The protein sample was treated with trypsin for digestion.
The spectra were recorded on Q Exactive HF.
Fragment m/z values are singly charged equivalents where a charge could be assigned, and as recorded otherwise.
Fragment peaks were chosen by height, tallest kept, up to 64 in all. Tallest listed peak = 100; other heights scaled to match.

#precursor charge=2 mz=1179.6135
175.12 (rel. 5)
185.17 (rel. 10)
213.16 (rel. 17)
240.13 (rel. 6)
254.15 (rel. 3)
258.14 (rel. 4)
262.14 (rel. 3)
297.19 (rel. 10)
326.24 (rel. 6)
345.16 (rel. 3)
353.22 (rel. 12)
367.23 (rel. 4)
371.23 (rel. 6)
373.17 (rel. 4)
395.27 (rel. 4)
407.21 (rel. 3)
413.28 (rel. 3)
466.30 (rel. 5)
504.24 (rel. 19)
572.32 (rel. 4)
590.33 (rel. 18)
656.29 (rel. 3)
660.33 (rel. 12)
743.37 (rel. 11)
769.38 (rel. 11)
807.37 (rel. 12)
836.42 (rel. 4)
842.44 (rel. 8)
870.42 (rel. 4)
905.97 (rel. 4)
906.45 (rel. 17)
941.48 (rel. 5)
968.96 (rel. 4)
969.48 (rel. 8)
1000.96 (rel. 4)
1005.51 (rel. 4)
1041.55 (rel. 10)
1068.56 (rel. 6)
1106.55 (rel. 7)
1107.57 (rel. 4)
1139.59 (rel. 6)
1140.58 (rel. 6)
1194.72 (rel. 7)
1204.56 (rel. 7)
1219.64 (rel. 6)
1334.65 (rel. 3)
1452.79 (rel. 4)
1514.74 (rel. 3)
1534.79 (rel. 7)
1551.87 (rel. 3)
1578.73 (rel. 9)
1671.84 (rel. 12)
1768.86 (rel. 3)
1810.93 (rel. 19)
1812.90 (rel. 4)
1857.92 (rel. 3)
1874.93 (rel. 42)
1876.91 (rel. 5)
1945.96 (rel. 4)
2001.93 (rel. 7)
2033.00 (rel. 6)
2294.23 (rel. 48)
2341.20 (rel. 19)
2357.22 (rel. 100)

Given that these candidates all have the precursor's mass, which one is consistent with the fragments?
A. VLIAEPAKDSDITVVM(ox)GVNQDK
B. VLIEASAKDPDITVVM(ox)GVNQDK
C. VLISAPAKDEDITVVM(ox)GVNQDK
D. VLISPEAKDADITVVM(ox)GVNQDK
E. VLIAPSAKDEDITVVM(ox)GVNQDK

C, namely VLISAPAKDEDITVVM(ox)GVNQDK. b and y ions matched to peaks: 15 for A, 15 for B, 19 for C, 17 for D and 16 for E.

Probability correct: 99%
Ion assignments: 262.14 [y2]; 504.24 [y4]; 660.33 [y6]; 807.37 [y7]; 906.45 [y8]; 1005.51 [y9]; 1106.55 [y10]; 1219.64 [y11]; 1334.65 [y12]; 1578.73 [y14]; 1874.93 [y17]; 1945.96 [y18]; 2033.00 [y19]; 213.16 [b2]; 326.24 [b3]; 413.28 [b4]; 1139.59 [b11]; 1452.79 [b14]; 1551.87 [b15]; 373.17 [y3-NH3]; 743.37 [y7-CH4SO]; 842.44 [y8-CH4SO]; 1514.74 [y14-CH4SO]; 1810.93 [y17-CH4SO]; 1857.92 [y17-NH3]; 395.27 [b4-H2O]; 466.30 [b5-H2O]; 185.17 [a2]; 240.13 [int. APA]; 297.19 [int. PAK]; 656.29 [int. PAKDED]